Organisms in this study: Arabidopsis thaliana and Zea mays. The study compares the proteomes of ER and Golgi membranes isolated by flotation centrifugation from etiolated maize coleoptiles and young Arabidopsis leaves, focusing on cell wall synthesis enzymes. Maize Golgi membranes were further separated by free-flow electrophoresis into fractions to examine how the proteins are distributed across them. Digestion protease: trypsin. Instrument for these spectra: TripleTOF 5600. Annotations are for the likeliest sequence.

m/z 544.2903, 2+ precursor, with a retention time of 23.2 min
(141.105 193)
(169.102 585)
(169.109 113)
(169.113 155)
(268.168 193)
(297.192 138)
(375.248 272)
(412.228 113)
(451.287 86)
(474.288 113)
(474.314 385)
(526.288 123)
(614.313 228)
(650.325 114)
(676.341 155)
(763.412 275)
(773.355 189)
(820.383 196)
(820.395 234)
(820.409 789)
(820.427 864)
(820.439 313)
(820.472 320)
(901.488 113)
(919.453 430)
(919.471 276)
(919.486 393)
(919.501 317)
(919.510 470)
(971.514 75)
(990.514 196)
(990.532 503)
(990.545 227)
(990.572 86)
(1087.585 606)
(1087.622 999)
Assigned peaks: 375.25 is y3, 474.31 is y4, 676.34 is y6, 763.41 is y7, 820.41 is y8, 919.49 is y9, 990.51 is y10, 169.10 is b2, 268.17 is b3, 412.23 is b5, 901.49 is y9-H2O, 141.11 is a2, 1087.59 is precursor
Best hit: PAVGSSDVSIR - 90%
Calculated mass: 1086.5669 Da | Mass error: -0.8 ppm | Matched intensity: 39% | Backbone bonds with an ion: 7 of 10 | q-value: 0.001 | Precursor neutral mass: 1086.566 Da | Stretches of unproven order: S6-D7, S9-R11